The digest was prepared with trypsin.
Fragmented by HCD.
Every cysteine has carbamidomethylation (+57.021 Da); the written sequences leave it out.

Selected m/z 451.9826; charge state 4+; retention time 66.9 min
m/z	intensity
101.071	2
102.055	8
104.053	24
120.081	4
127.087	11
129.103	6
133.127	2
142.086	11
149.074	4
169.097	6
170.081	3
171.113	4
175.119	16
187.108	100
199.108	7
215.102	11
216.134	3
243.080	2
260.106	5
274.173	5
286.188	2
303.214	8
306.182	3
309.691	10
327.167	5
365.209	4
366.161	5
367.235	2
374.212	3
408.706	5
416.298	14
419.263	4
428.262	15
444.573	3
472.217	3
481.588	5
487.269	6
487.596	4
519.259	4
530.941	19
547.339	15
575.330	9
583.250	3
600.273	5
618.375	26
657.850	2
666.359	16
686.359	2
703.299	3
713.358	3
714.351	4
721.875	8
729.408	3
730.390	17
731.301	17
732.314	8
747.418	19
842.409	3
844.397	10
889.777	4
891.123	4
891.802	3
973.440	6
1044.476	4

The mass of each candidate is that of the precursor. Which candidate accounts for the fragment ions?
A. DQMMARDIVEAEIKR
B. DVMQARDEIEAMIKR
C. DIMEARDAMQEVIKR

DVMQARDEIEAMIKR, listed as B.

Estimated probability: 0.99
Marked peaks: 101.071 is imm(Q) | 102.055 is imm(E) | 104.053 is imm(M) | 175.119 is y1 | 187.108 is a2 | 215.102 is b2 | 260.106 is internal MQ | 274.173 is y4²⁺ | 286.188 is y2-NH3 | 303.214 is y2 | 309.691 is y5²⁺ | 365.209 is y6-H2O²⁺ | 374.212 is y6²⁺ | 416.298 is y3 | 444.573 is y11³⁺ | 472.217 is internal ARDE | 530.941 is y13³⁺ | 547.339 is y4 | 618.375 is y5 | 657.850 is y11-NH3²⁺ | 666.359 is y11²⁺ | 721.875 is y12-NH3²⁺ | 729.408 is y6-H2O | 730.390 is y12²⁺ | 747.418 is y6